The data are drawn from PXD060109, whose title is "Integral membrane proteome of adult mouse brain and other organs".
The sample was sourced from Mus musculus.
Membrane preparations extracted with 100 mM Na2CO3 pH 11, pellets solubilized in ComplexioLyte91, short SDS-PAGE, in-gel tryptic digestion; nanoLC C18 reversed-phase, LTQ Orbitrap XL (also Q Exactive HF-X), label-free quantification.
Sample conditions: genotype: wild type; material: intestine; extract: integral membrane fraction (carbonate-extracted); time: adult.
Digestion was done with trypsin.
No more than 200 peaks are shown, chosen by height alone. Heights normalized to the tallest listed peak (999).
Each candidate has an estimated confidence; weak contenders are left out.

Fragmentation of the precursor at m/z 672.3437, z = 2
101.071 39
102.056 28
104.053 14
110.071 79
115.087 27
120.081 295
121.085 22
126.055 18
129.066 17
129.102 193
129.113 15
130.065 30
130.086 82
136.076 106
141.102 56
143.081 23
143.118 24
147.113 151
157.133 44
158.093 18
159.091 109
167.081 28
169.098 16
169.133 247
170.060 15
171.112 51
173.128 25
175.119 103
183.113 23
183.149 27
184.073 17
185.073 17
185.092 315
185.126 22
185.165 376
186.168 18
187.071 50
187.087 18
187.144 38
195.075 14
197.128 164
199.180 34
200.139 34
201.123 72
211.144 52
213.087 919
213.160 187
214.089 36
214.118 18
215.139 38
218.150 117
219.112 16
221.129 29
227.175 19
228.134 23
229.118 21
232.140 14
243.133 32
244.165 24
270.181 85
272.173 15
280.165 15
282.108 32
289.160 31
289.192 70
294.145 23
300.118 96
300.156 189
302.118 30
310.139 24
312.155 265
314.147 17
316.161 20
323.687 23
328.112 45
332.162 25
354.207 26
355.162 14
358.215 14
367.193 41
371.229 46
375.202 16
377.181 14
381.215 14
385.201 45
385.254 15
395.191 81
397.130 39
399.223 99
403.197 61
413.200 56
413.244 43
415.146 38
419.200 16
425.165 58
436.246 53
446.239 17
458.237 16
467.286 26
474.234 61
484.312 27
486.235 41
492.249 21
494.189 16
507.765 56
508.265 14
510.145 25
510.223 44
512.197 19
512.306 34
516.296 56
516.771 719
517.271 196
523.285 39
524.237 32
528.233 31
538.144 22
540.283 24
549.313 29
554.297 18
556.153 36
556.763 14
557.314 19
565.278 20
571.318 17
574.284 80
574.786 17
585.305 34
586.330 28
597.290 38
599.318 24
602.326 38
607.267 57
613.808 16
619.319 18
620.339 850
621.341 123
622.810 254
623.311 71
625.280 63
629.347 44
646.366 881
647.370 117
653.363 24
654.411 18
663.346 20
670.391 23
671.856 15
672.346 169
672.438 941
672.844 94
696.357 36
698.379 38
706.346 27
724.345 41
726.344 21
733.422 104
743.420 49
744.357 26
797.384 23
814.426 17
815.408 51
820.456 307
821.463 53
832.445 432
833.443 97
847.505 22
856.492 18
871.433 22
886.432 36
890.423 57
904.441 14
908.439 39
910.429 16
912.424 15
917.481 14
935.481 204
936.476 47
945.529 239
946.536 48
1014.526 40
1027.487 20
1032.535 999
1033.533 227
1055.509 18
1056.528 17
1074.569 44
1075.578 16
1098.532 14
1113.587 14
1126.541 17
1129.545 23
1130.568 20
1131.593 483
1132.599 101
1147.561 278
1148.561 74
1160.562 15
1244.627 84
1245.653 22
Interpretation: VPDPDSLPSFAAK, 0.99
Explained intensity: 54%
Bond coverage: 12 of 12
From protein: Long-chain-fatty-acid--CoA ligase 5 (Acsl5, Q8JZR0)
Protein positions: 587-599
Taxon: Mus musculus
Neutral mass: 1342.673 Da
Peptide ends: one end was not made by the enzyme
Ion assignments: 115.087 -> internal-AA-CO | 120.081 -> immonium F | 121.085 -> immonium F M+1 | 129.102 -> y1-H2O+ | 130.086 -> y1-NH3+ | 143.081 -> internal-AA | 147.113 -> y1+ | 167.081 -> internal-PS-H2O | 169.133 -> a2+ | 183.149 -> internal-LP-CO | 185.092 -> internal-PS | 197.128 -> b2+ | 200.139 -> y2-H2O+ | 201.123 -> y2-NH3+ | 211.144 -> internal-LP | 213.087 -> internal-PD | 214.089 -> internal-PD M+1 | 218.150 -> y2+ | 219.112 -> internal-FA | 282.108 -> internal-PDS-H2O | 294.145 -> b3-H2O+ | 300.118 -> internal-PDS | 310.139 -> internal-PDP | 312.155 -> b3+ | 314.147 -> internal-PSF-H2O | 328.112 -> internal-DPD | 332.162 -> internal-PSF | 377.181 -> internal-SFAA | 403.197 -> internal-PSFA | 413.200 -> internal-PDSL | 415.146 -> internal-DPDS | 425.165 -> internal-PDPD | 474.234 -> internal-PSFAA | 507.765 -> y10-H2O++ | 508.265 -> y10-H2O++ M+1 | 512.197 -> internal-PDPDS | 516.771 -> y10++ | 517.271 -> y10++ M+1 | 523.285 -> y5+ | 524.237 -> b5+ | 565.278 -> y11-H2O++ | 574.284 -> y11++ | 574.786 -> y11++ M+1 | 597.290 -> internal-PDSLPS | 602.326 -> y6-H2O+ | 613.808 -> y12-H2O++ | 620.339 -> y6+ | 621.341 -> y6+ M+1 | 622.810 -> y12++ | 623.311 -> y12++ M+1 | 625.280 -> internal-PDPDSL | 663.346 -> prec-H2O++ | 672.346 -> prec++ | 672.844 -> prec++ M+1 | 696.357 -> a7+ | 706.346 -> b7-H2O+ | 724.345 -> b7+ | 733.422 -> y7+ | 820.456 -> y8+ | 821.463 -> y8+ M+1 | 890.423 -> b9-H2O+ | 908.439 -> b9+ | 935.481 -> y9+ | 936.476 -> y9+ M+1 | 1014.526 -> y10-H2O+ | 1032.535 -> y10+ | 1033.533 -> y10+ M+1 | 1055.509 -> b10+ | 1126.541 -> b11+ | 1129.545 -> y11-H2O+ | 1147.561 -> y11+ | 1148.561 -> y11+ M+1